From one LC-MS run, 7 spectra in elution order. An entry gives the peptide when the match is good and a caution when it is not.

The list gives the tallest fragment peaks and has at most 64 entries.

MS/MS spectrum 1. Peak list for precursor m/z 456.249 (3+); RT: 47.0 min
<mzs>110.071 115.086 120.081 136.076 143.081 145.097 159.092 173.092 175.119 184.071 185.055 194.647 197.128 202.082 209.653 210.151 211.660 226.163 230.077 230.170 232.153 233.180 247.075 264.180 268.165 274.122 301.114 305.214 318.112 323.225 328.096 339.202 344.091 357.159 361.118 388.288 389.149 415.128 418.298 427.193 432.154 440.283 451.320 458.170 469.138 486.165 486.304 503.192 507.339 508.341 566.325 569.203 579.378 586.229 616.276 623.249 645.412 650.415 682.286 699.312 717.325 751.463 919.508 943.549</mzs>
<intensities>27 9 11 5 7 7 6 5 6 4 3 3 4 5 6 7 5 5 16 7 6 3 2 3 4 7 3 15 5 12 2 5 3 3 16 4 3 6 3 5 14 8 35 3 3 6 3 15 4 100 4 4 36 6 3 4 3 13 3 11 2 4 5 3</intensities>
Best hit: NDMAALTAAGK[TMTpro] 99%
Interpreted peaks:
internal AA-CO 115.086
internal AA 143.081
internal TA-CO 145.097
internal TA 173.092
a2 202.082
y1++ 226.163
b2 230.077
internal DM 247.075
internal MAA 274.122
intact tag 305.214
internal DMA 318.112
b3-NH3 344.091
b3 361.118
internal DMAA 389.149
b4-NH3 415.128
b4 432.154
y1 451.320
b5-NH3 486.165
b5 503.192
y2 508.341
y3 579.378
b6 616.276
y4 650.415
b7-H2O 699.312
b7 717.325
y5 751.463

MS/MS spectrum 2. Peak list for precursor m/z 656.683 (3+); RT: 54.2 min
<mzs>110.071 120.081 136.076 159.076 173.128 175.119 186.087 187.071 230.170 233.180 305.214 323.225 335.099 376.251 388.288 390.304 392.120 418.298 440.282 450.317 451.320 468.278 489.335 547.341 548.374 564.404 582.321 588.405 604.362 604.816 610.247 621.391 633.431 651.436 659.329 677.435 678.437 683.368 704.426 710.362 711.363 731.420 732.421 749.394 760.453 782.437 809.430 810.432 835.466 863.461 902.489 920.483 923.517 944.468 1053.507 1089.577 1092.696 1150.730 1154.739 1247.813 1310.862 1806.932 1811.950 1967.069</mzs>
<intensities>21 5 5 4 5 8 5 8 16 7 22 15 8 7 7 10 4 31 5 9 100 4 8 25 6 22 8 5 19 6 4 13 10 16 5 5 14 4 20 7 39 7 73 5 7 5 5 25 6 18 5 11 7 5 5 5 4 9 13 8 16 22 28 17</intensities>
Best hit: [TMTpro]-LEGQMGED[Dehydrated]GNSIK[TMTpro] 50%; else [TMTpro]-LEGQMGE[Dehydrated]DGNSIK[TMTpro] 25%; else [TMTpro]-LEGQMGEDGNS[Dehydrated]IK[TMTpro] 10%; else anything else 15%
Interpreted peaks (top candidate):
internal EG-CO 159.076
internal GQ 186.087
internal EG 187.071
intact tag 305.214
a1 390.304
b1 418.298
y1 451.320
b2 547.341
y2 564.404
b3 604.362
y3-H2O 633.431
y3 651.436
a4 704.426
b4 732.421
a5 835.466
b5 863.461
b6 920.483

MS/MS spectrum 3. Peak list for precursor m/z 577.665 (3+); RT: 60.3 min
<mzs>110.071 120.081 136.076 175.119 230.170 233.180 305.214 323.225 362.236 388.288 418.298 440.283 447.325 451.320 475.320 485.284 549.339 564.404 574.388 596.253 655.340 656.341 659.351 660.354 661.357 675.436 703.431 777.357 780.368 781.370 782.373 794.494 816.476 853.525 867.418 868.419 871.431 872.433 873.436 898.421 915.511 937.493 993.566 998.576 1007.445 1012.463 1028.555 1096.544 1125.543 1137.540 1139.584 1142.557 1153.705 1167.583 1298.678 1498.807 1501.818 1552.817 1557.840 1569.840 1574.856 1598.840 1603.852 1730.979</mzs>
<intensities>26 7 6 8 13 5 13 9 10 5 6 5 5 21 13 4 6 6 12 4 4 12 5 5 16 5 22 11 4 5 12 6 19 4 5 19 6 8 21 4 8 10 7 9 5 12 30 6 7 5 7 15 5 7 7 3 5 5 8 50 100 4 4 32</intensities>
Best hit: [TMTpro]-GIVEPDTEIK[TMTpro] plus a sodium ion in place of a proton (+21.982 Da), site not determined 90%
Interpreted peaks:
intact tag 305.214
b1 362.236
a2 447.325
y1 451.320
b2 475.320
y2 564.404
b3 574.388
y3-H2O 675.436
b4 703.431
y4 794.494
b6 937.493
y6 1028.555
y7-H2O 1139.584
b8 1167.583
p 1730.979

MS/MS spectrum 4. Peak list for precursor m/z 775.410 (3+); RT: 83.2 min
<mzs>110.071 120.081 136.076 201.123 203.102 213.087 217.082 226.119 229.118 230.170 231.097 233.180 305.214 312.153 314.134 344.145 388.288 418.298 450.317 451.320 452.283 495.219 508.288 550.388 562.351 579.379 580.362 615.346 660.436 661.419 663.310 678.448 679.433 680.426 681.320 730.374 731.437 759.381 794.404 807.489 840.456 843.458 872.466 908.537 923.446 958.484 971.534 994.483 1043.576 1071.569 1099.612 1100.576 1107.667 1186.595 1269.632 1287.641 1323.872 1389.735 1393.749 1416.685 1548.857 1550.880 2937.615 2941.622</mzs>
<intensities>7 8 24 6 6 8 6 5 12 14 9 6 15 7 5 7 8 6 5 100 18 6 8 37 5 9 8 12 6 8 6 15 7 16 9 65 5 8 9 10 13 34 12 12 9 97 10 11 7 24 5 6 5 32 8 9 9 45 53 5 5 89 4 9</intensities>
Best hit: [TMTpro]-FYDIDLDTETEQVK[TMTpro] 99%
Interpreted peaks:
immonium F 120.081
immonium Y 136.076
internal DI-CO 201.123
internal TE-CO 203.102
internal TE-H2O 213.087
internal DT 217.082
internal DI 229.118
internal TE 231.097
intact tag 305.214
internal DID 344.145
y1 451.320
b1 452.283
y2 550.388
b2 615.346
y3-H2O 660.436
y3-NH3 661.419
y3 678.448
b3 730.374
y4 807.489
b4 843.458
y5 908.537
b5 958.484
a6 1043.576
b6 1071.569
b7 1186.595
b8-H2O 1269.632
b8 1287.641
b9 1416.685

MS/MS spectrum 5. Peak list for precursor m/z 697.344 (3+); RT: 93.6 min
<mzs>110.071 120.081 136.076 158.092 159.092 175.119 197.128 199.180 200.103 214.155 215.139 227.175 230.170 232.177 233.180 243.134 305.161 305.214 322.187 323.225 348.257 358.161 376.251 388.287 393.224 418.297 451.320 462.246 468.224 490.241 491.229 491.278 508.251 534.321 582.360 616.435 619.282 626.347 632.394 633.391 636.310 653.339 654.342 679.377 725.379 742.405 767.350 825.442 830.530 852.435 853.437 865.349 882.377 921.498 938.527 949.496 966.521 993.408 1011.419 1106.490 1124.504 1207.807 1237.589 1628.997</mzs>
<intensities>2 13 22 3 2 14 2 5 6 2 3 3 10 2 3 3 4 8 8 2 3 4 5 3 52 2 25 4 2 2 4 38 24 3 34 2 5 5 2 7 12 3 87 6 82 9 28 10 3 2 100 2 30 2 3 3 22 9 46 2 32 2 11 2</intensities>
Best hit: [TMTpro]-ADYAQLLEDMQN[Deamidated]AFR 99%
Interpreted peaks:
immonium F 120.081
immonium Y 136.076
y1-NH3 158.092
y1 175.119
internal LL-CO 199.180
internal AQ 200.103
internal LE-CO 215.139
internal LL 227.175
internal LE 243.134
y2-NH3 305.161
intact tag 305.214
y2 322.187
a1 348.257
internal LED 358.161
b1 376.251
y3 393.224
y4-H2O 490.241
y4-NH3 491.229
b2 491.278
y4 508.251
y5-NH3 619.282
a3 626.347
y5 636.310
b3 654.342
b4 725.379
y6 767.350
a5 825.442
b5 853.437
y7-NH3 865.349
y7 882.377
a6 938.527
b6-NH3 949.496
b6 966.521
y8-H2O 993.408
y8 1011.419
y9-H2O 1106.490
y9 1124.504
y10 1237.589

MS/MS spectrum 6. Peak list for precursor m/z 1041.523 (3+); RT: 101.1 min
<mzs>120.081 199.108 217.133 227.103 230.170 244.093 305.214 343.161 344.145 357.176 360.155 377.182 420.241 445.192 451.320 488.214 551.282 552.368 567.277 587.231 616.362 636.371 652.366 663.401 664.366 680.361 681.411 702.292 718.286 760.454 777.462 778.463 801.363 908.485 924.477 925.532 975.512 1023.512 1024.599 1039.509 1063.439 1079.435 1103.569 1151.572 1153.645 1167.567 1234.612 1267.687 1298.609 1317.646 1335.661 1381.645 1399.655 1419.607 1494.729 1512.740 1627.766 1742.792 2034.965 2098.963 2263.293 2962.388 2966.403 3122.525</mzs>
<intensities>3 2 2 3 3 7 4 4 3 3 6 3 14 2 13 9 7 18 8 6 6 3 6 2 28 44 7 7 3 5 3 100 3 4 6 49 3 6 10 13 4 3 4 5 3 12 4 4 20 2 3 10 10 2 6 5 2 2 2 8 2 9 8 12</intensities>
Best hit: [TMTpro]-N[Deamidated]M[Oxidation]IPFDQMTIDDLNEVFPETK[TMTpro] 80%; else [TMTpro]-N[Deamidated]MIPFDQM[Oxidation]TIDDLNEVFPETK[TMTpro] 10%; else [TMTpro]-N[Deamidated]MIP[Oxidation]FDQMTIDDLNEVFPETK[TMTpro] 10%
Interpreted peaks (top candidate):
immonium F 120.081
internal PE-CO 199.108
internal PE 227.103
internal DQ 244.093
intact tag 305.214
internal DLN 343.161
internal IDD 344.145
internal LNE 357.176
internal PFD 360.155
b1 420.241
internal TIDD 445.192
y1 451.320
internal PFDQ 488.214
y2 552.368
b2 567.277
b3-CH4SO 616.362
a3 652.366
y3-H2O 663.401
b3 680.361
y3 681.411
y4-H2O 760.454
y4 778.463
b5 924.477
y5 925.532
b6-CH4SO 975.512
y6 1024.599
b6 1039.509
b7-CH4SO 1103.569
y7 1153.645
b7 1167.567
b8-CH4SO 1234.612
y8 1267.687
b8 1298.609
b9-CH4SO 1335.661
b9-H2O 1381.645
b9 1399.655
b10-H2O 1494.729
b10 1512.740
b11 1627.766
b12 1742.792
b15-CH4SO 2034.965
b15 2098.963

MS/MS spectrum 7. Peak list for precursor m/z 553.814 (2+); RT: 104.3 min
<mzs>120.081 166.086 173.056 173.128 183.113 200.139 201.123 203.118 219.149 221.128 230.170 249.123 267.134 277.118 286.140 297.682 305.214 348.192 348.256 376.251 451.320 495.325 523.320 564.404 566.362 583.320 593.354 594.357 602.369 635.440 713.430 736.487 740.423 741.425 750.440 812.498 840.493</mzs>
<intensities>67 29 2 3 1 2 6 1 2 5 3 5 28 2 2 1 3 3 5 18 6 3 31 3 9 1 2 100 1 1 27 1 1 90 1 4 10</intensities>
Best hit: [TMTpro]-AFAFVTF 99%
Interpreted peaks:
immonium F 120.081
y1 166.086
internal VT-CO 173.128
internal VT-H2O 183.113
internal VT 201.123
y2-H2O 249.123
y2 267.134
intact tag 305.214
y3-H2O 348.192
a1 348.256
b1 376.251
a2 495.325
b2 523.320
a3 566.362
b3 594.357
a4 713.430
b4 741.425
a5 812.498
b5 840.493

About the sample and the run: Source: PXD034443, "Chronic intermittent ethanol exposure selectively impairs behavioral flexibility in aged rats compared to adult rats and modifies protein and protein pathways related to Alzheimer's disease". The sample was sourced from Rattus norvegicus. Conditions of this sample: material: hippocampus; time: young adult (8 weeks old at start); tmt mix: ethanol gavage and water gavage rats; fraction: 19. Digest: trypsin. Measured on Q Exactive HF.